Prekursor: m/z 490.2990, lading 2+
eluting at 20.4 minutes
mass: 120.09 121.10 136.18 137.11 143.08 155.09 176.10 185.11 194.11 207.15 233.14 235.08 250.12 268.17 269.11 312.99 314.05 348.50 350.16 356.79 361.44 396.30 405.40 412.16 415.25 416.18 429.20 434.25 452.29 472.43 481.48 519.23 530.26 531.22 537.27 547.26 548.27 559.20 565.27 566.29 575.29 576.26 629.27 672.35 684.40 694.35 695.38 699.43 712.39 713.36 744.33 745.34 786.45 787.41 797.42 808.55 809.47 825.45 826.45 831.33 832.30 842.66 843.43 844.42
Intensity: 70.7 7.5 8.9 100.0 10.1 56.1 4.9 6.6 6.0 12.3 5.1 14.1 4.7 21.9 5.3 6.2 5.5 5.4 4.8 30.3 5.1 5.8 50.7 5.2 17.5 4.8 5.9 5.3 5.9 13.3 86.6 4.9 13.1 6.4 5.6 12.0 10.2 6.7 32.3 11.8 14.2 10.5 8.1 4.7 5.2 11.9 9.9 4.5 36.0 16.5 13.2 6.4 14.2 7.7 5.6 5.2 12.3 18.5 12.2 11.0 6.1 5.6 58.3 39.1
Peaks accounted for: {"F immonium": 120.09, "y1-H2O": 137.11, "y1": 155.09, "b2-H2O": 176.10, "b2": 194.11, "y2-H2O": 250.12, "y2": 268.17, "y6^2+": 350.16, "b7^2+": 356.79, "y3": 415.25, "y3 M+1": 416.18, "b5-H2O": 434.25, "b5": 452.29, "precursor-H2O^2+": 481.48, "a6": 537.27, "b6-H2O": 547.26, "b6": 565.27, "b6 M+1": 566.29, "a7": 684.40, "b7-H2O": 694.35, "y6": 699.43, "b7": 712.39, "b7 M+1": 713.36, "y7": 786.45, "y7 M+1": 787.41, "a8": 797.42, "b8": 825.45, "y8": 843.43, "y8 M+1": 844.42}
Suggested sequence: K(+8)GSGNIFIK(+8)
How sure: 99%
Close rivals: none close
Monoisotopic mass: 978.5833 Da | Mass error: +0.1 ppm | Intensity explained: 68% | Protein match: Polyadenylate-binding protein, cytoplasmic and nuclear (PAB1, P04147) | Residues: 123-131 | Observed mass: 978.583 Da

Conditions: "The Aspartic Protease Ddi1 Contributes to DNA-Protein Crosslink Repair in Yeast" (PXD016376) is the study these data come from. Sample origin: Saccharomyces cerevisiae. Recorded for this sample: material: chromatin fraction. Proteins were cut into peptides with trypsin. Recorded with HCD fragmentation (instrument: Orbitrap Fusion). Expect fragment mass errors of up to 0.5 m/z.